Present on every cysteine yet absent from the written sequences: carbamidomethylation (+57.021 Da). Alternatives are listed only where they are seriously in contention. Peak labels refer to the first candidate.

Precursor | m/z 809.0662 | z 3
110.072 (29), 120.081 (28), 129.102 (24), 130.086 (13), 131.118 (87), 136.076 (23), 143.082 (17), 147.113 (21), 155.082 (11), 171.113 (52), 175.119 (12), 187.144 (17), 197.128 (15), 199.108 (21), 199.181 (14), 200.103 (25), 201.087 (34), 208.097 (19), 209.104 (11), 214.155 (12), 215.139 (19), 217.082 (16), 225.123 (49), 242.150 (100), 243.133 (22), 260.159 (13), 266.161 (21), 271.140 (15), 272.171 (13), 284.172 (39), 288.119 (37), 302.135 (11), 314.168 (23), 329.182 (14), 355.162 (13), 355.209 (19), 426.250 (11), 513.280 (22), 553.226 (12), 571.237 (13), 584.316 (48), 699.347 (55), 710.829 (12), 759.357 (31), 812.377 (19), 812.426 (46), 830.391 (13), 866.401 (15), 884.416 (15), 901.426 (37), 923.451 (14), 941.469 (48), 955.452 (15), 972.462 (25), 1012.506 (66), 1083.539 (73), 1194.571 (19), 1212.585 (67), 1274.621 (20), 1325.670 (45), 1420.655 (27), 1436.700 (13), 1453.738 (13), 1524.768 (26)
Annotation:
- y1, 147.113
- y2, 284.172
- y3, 355.209
- y4, 426.250
- y5, 513.280
- y6, 584.316
- y7, 699.347
- y8, 812.426
- y9, 941.469
- y10, 1012.506
- y11, 1083.539
- y12, 1212.585
- y13, 1325.670
- y14, 1453.738
- y15, 1524.768
- b2, 242.150
- b3, 329.182
- b7, 759.357
- b8, 830.391
- b9, 901.426
- b10, 972.462
- y1-H2O, 129.102
- y1-NH3, 130.086
- y2-H2O, 266.161
- y9-H2O, 923.451
- y12-H2O, 1194.571
- y14-NH3, 1436.700
- b2-NH3, 225.123
- b8-H2O, 812.377
- a2, 214.155
- internal AA, 143.082
- internal AQ, 200.103
- internal EA, 201.087
- internal AH, 209.104
- internal LE-CO, 215.139
- internal SE, 217.082
- internal LE, 243.133
- internal AAQ, 271.140
- internal SEA, 288.119
- internal AET, 302.135
- imm. H, 110.072
Best candidate: LQSEAETAAAQLEAAELN[+0.9840]ASAAHK
Match probability: 99%
Modifications: deamidation on N18 | Error: -0.0 ppm | Bonds covered: 19 of 23 | Observed mass: 2424.177 Da | Stretches of unproven order: L1-Q2, E4-T7

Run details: The study covers Spodoptera frugiperda and Trichoplusia ni. Recorded for this sample: strain: Sf21; material: cells; extract: tryptic peptides, high pH reversed-phase prefractionated; method: MaxQuant Andromeda peak list, HCD FTMS. Peptides were generated by digestion with trypsin. These are deconvoluted peaks, so an ion of higher charge, the precursor included, can appear at its 1+ m/z.